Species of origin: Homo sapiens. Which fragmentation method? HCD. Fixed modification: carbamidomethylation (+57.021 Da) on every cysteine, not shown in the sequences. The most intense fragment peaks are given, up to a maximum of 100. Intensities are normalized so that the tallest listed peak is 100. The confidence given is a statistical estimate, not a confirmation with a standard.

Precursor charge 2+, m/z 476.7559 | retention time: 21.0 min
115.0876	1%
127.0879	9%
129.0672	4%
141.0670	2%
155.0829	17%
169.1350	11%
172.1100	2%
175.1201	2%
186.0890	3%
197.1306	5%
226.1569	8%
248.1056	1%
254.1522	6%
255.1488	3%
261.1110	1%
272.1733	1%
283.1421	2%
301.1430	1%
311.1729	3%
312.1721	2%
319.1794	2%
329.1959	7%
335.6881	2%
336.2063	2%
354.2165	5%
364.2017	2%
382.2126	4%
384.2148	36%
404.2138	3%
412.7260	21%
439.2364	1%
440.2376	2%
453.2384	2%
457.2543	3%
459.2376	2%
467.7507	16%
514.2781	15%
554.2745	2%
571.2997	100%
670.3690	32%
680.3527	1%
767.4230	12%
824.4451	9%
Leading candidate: GAGPVGGQGPR
Confidence in the match: 99%
Elemental formula: C39H65N15O13 | Calculated mass: 951.4886 Da | Share of listed intensity explained: 92% | Cleavages seen: 9 of 10 | Source protein: Splicing factor, proline- and glutamine-rich (SFPQ, P23246) | Protein positions: 671-681 | Neutral mass: 951.497 Da | Order not shown by the fragments: G1-A2
Annotation: {"int. GP-CO": 127.09, "b2": 129.07, "int. GP": 155.08, "int. PV-CO": 169.14, "y1": 175.12, "b3": 186.09, "int. PV": 197.13, "int. GPV": 254.15, "y2-NH3": 255.15, "y2": 272.17, "b4": 283.14, "int. GPVG": 311.17, "y3-NH3": 312.17, "y3": 329.20, "y7^2": 335.69, "a5": 354.22, "b5-H2O": 364.20, "b5": 382.21, "y8^2": 384.21, "y9-NH3^2": 404.21, "y9^2": 412.73, "b6": 439.24, "y4": 457.25, "p-H2O^2": 467.75, "y5": 514.28, "y6-NH3": 554.27, "y6": 571.30, "y7": 670.37, "y8": 767.42, "y9": 824.45}